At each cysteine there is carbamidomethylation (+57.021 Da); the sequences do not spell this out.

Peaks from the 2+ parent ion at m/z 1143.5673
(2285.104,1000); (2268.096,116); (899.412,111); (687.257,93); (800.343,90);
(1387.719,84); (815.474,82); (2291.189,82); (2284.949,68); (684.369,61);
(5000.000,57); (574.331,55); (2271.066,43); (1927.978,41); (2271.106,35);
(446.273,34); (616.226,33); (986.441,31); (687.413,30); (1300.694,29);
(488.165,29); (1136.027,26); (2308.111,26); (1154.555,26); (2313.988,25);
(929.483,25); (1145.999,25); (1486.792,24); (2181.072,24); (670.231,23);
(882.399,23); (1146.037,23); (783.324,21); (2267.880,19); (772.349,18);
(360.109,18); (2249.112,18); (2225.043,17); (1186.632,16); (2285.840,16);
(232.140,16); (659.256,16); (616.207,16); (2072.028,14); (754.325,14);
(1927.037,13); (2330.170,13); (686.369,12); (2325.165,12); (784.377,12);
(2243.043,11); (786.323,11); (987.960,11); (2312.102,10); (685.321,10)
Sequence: DDEQQALISNDEIKIQTIGR
Estimated confidence: 0.90
Modified residues: none | Elemental formula: C95H160N28O37 | Calculated monoisotopic mass: 2285.1499 Da | Error: -13.1 ppm | Intensity explained: 17% | Cleavages seen: 9 of 19
Peak assignments:
mz,ion
232.140,y2 +GR
446.273,y4 +TI
574.331,y5 +Q
687.413,y6 +I
1927.037,y17
360.109,b3 +DDE
488.165,b4 +Q
616.226,b5 +Q
687.257,b6 +A
800.343,b7 +L
670.231,b6-NH3
783.324,b7-NH3
772.349,a7

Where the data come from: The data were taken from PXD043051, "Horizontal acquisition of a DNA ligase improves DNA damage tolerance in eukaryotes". Species of origin: Adineta vaga. Recorded for this sample: material: whole animal soluble protein extract. Digestion: trypsin. The spectra were recorded on timsTOF Pro.